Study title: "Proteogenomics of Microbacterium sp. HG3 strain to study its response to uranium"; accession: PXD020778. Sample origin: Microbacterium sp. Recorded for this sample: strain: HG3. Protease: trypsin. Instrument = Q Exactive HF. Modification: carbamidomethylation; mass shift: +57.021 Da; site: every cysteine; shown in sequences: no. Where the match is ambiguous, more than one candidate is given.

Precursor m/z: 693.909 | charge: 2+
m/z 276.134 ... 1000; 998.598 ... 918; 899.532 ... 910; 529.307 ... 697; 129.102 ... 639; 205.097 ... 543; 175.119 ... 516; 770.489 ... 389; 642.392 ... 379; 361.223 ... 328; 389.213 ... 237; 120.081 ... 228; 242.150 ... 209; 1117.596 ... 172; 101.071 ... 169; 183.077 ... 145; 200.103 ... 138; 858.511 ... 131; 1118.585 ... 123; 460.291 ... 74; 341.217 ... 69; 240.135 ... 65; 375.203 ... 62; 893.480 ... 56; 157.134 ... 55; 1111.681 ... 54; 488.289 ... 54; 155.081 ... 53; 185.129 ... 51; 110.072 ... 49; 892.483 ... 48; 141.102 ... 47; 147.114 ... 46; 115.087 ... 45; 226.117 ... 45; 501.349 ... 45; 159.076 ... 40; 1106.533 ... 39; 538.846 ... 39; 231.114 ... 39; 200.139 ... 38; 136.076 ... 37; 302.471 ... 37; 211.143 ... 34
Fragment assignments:
175.119	y1
529.307	y5
642.392	y6
770.489	y7
899.532	y8
998.598	y9
1111.681	y10
205.097	b2
276.134	b3
389.213	b4
488.289	b5
858.511	b8
361.223	a4
460.291	a5
157.134	internal AI-CO
185.129	internal AI
211.143	internal LP
242.150	internal GAI
341.217	internal GAIV
120.081	Imm-F
Plausible peptides:
- FGAIVEKLPSGIR, 0.99
Elemental formula: C64H107N17O17
Calculated monoisotopic mass: 1385.8031 Da
Cleavages seen: 8 of 12
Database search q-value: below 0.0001
Protein match: UDP-N-acetylglucosamine 1-carboxyvinyltransferase (murA, A0ACD4B1I0)